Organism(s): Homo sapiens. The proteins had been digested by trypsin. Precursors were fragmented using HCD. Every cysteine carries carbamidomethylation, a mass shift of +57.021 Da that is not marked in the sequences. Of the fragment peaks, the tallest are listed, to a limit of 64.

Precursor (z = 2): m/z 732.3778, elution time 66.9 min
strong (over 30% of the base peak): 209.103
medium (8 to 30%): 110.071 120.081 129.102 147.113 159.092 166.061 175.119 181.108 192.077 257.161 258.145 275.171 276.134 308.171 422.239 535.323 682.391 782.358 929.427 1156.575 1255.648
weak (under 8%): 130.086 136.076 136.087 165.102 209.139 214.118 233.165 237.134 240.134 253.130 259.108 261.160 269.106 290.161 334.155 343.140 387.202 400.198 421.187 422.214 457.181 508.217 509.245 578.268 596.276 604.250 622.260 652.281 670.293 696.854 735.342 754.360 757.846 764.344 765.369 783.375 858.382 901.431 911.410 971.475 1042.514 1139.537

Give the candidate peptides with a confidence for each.
AHVNSSWFIFQK, very strong

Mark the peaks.
110.071 imm(H), 120.081 imm(F), 129.102 y1-H2O, 130.086 y1-NH3, 147.113 y1, 159.092 imm(W), 181.108 a2, 209.103 b2, 209.139 int. HV-CO, 214.118 int. VN, 233.165 int. FI-CO, 237.134 int. HV, 257.161 y2-H2O, 258.145 y2-NH3, 261.160 int. FI, 275.171 y2, 276.134 int. FQ, 290.161 b3-H2O, 308.171 b3, 334.155 int. WF, 421.187 int. SWF, 422.214 b4, 422.239 y3, 508.217 int. SSWF, 509.245 b5, 535.323 y4, 578.268 b6-H2O, 596.276 b6, 682.391 y5, 696.854 y11++, 754.360 a7, 764.344 b7-H2O, 782.358 b7, 901.431 a8, 911.410 b8-H2O, 929.427 b8, 1042.514 b9, 1156.575 y9, 1255.648 y10

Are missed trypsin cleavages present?
None.